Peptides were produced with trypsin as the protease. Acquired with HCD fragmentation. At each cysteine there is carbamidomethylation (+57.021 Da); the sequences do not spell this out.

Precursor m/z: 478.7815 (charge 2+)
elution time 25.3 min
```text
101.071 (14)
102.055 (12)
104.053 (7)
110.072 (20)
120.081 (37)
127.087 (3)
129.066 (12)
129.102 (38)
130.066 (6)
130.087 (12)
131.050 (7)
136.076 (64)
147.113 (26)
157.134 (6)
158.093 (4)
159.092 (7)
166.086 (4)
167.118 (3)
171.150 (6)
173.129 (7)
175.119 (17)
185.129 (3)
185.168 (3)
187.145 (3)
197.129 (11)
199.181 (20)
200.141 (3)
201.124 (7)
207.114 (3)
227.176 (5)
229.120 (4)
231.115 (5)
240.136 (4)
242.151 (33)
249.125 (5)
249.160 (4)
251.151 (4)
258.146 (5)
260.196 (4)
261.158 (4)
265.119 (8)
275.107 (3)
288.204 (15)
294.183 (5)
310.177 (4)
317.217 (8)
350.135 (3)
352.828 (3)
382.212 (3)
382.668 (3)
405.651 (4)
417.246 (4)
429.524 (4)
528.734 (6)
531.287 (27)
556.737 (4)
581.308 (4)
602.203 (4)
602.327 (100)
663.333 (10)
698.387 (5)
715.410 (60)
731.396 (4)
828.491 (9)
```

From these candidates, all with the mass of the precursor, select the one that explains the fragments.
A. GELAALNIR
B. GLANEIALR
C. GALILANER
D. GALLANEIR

Select D (GALLANEIR). Tally of matched b and y ions: 2 for A, 4 for B, 6 for C and 9 for D.

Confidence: 0.99
Fragment annotation: {"101.071": "a2", "102.055": "immonium E", "129.066": "b2", "157.134": "int AL-28", "158.093": "y1-17", "175.119": "y1", "185.129": "int AL", "199.181": "int LL-28", "227.176": "int LL", "242.151": "b3", "288.204": "y2", "417.246": "y3", "531.287": "y4", "602.327": "y5", "698.387": "y6-17", "715.410": "y6", "828.491": "y7"}